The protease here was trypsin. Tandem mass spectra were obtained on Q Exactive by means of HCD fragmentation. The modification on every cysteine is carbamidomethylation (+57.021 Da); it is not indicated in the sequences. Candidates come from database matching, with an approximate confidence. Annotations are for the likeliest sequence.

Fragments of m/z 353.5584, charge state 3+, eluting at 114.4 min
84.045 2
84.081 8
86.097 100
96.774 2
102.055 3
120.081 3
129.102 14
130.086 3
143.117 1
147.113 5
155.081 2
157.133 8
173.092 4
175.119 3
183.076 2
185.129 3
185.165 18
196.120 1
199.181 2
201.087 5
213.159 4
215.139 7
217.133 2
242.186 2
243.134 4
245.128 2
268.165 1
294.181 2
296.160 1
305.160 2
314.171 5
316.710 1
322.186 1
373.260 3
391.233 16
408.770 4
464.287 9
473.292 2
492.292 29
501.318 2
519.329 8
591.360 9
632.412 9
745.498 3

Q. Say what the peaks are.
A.
84.045	Imm-E-H2O
84.081	Imm-K-NH3
86.097	Imm-L/I
102.055	Imm-E
120.081	Imm-F
129.102	y1-H2O+
130.086	y1-NH3+
147.113	y1+
157.133	internal AI-CO
173.092	internal EA-CO
183.076	internal EA-H2O
185.129	internal AI
196.120	y3++
201.087	internal EA
215.139	a2+
217.133	internal PF-CO
242.186	internal IK
243.134	b2+
245.128	internal PF
294.181	y2+
296.160	b3-H2O+
314.171	b3+
316.710	y5++
391.233	y3+
408.770	y7++
464.287	y8-H2O++
473.292	y8++
501.318	y4-H2O+
519.329	y4+
632.412	y5+
745.498	y6+

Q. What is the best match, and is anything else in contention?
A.
* IEAIIKPFK | 99%